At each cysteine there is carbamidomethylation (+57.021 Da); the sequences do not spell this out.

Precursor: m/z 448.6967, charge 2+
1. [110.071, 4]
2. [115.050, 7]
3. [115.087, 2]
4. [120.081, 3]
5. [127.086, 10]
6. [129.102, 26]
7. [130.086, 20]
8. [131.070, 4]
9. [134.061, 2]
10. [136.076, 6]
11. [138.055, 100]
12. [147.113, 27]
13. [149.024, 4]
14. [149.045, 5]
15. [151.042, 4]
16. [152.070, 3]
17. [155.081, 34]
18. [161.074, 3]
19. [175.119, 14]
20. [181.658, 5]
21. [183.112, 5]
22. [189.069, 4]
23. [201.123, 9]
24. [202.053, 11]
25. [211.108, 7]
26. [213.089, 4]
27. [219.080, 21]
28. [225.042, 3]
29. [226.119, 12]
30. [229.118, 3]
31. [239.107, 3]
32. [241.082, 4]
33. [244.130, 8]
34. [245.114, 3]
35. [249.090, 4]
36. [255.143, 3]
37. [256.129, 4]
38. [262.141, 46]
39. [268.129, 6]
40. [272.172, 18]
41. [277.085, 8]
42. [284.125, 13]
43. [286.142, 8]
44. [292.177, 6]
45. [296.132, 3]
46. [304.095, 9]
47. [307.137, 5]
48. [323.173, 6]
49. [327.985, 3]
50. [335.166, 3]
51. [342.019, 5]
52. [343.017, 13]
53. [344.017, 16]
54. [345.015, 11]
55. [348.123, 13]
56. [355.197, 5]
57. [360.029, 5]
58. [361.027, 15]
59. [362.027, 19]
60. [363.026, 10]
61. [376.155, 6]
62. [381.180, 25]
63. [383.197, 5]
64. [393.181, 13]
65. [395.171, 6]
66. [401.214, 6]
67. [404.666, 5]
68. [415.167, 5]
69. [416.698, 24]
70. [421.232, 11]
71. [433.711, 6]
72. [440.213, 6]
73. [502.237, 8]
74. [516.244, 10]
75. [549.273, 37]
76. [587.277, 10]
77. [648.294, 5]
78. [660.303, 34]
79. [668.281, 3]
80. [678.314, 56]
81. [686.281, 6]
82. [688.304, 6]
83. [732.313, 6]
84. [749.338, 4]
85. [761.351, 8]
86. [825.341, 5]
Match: AM(+15.99)EVGMDK, probability 0.99
Precursor mass error: +1.0 ppm | Matched intensity: 45% | Bonds covered: 6 of 7 | Protein match: Chaperonin GroEL 1 (groEL1, P9WPE9) | Residues: 14-21 | Protein's organism: Mycobacterium tuberculosis | Precursor neutral mass: 895.379 Da
Assigned peaks:
129.102 y1-H2O
130.086 y1-NH3
147.113 y1
155.081 b2-CH4SO
219.080 b2
244.130 y2-H2O
245.114 y2-NH3
262.141 y2
268.129 internal EVG-H2O
284.125 b3-CH4SO
286.142 internal EVG
304.095 internal GMD
348.123 b3
376.155 y3-NH3
393.181 y3
404.666 y7-NH3²⁺
416.698 precursor-CH4SO²⁺
440.213 b5-CH4SO
549.273 y5
660.303 y6-H2O
678.314 y6
686.281 b7-CH4SO
761.351 y7-CH4SO
825.341 y7

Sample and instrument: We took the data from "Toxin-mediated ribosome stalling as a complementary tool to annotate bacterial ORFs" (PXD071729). In terms of species, the sample is from Mycobacterium tuberculosis H37Rv. Digestion protease: trypsin. Measurements were performed with Orbitrap Eclipse as the instrument.